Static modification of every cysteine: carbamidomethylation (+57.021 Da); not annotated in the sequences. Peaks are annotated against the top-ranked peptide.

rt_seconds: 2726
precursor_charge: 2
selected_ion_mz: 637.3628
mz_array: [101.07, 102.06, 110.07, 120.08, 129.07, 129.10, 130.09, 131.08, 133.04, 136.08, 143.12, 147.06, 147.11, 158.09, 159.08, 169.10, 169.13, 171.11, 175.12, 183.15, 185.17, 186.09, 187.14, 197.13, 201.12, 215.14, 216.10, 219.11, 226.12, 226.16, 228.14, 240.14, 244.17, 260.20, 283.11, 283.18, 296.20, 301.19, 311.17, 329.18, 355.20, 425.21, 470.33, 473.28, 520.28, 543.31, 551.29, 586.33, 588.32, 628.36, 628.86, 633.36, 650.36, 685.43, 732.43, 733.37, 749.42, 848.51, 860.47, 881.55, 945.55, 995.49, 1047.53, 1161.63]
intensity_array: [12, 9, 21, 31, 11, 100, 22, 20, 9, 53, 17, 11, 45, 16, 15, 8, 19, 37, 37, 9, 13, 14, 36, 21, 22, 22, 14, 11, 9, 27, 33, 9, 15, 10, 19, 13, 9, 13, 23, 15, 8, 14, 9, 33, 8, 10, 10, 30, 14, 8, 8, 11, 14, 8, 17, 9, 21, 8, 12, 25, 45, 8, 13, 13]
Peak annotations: y1 +K = 147.11 | y5 = 551.29 | y6 +V = 650.36 | y7 +V = 749.42 | y9 +PV = 945.55 | y9 2+ = 473.28 | b2 +IG = 171.11 | b3 +G = 228.14 | b4 +T = 329.18 | y1-H2O = 129.10 | y1-NH3 = 130.09 | y7-CH4SO = 685.43 | y9-CH4SO = 881.55 | y11-H2O 2+ = 543.31 | b4-H2O = 311.17 | a2 = 143.12 | a4 = 301.19 | precursor-H2O 2+ = 628.36 | internal-GGT = 216.10 | internal-PVV = 296.20 | internal-GTPV = 355.20 | precursor-H2O 2+ M+1 = 628.86
Assignment: IGGTPVVVM[+15.9949]GTVK (0.99)
PTMs: oxidation on M9 | Chemical formula: C56H100N14O17S | Error: -0.1 ppm | Intensity explained: 43% | Bonds covered: 7 of 12 | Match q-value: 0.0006 | Protein's organism: Ectocarpus siliculosus

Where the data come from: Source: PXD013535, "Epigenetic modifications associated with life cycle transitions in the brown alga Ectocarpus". The sample analysed here came from Ectocarpus siliculosus. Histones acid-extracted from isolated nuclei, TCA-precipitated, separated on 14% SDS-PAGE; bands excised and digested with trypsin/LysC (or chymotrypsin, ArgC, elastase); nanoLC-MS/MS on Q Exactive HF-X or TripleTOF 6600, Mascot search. Experimental condition: strain: Ec32; material: histones from isolated nuclei; extract: acid-extracted histones, SDS-PAGE gel band, protease digest. Proteolytic enzyme: trypsin. Recorded with HCD fragmentation (instrument: Q Exactive HF-X).